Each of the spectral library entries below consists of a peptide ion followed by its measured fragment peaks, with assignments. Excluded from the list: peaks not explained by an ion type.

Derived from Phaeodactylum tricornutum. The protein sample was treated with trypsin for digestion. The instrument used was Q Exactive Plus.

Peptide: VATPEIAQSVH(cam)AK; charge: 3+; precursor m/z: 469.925
101.07	34	imm. Q
102.05	28	imm. E
110.07	54	imm. H
129.10	100	y1-H2O
130.09	25	y1-NH3
143.12	67	a2
147.11	35	y1
171.11	52	b2
200.14	13	y2-H2O
201.12	14	y2-NH3
218.15	10	y2
272.16	10	b3
328.15	9	int. TPE
340.19	10	int. PEI
412.23	21	y3
568.80	19	y10++
598.33	28	y5
709.36	12	y6-NH3
726.38	13	y6
797.42	33	y7
910.50	15	y8
1039.53	10	y9
Confidence: 0.90

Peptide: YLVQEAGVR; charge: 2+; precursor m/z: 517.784
72.08	47	imm. V
84.04	10	imm. E-H2O
86.10	60	imm. L/I
101.07	8	imm. Q
102.06	6	imm. E
136.08	100	imm. Y
158.09	4	y1-NH3
175.12	22	y1
185.16	8	int. LV-CO
200.14	3	int. VQ-CO
213.16	3	int. LV
228.13	9	int. VQ
249.16	85	a2
258.11	3	int. QE
274.19	3	y2
277.15	35	b2
321.17	6	y6-H2O++
331.21	5	y3
357.17	3	int. VQE
402.24	19	y4
531.29	26	y5
641.34	4	y6-H2O
642.32	9	y6-NH3
659.34	44	y6
758.41	58	y7
871.50	8	y8
Confidence: 0.99